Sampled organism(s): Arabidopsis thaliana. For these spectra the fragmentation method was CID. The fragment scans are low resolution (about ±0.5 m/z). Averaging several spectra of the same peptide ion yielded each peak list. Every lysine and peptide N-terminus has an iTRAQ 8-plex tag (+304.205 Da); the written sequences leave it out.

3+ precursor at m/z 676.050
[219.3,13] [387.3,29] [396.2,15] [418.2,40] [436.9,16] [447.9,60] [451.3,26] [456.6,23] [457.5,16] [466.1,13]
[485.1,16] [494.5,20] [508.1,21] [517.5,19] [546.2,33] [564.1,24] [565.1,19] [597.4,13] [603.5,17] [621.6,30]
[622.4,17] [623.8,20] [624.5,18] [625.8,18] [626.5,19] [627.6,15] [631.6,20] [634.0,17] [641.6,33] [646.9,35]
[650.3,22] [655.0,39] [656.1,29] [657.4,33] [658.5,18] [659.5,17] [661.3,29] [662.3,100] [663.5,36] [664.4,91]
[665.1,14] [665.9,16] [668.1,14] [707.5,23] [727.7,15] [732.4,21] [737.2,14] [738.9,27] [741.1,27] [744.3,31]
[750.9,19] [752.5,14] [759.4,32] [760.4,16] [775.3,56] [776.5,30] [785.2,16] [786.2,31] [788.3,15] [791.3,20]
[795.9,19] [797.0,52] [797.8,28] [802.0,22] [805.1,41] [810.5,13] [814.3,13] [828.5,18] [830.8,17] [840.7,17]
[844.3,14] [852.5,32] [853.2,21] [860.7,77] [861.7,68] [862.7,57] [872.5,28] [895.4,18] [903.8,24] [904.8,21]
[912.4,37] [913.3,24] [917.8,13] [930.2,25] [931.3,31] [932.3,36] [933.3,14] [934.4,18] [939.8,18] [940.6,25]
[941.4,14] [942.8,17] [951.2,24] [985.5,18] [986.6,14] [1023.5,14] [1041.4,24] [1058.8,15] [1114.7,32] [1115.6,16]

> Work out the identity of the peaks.
546.2	y5
775.3	y7 +TQ
912.4	y8 +H
456.6	y8^2+
805.1	y14^2+
418.2	b1 +L
759.4	b4 +VNQ
872.5	b5 +L
1114.7	b7 +LE
626.5	b8^2+ +H
741.1	b10^2+ +TQ
760.4	b4 isotope
913.3	y8 isotope
1115.6	b7 isotope

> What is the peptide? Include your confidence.
1. LVNQLLEHTQAQATR, probability 99%

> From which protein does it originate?
Eukaryotic translation initiation factor 3 subunit E (TIF3E1, Q9C5Z3), residues 427 to 441.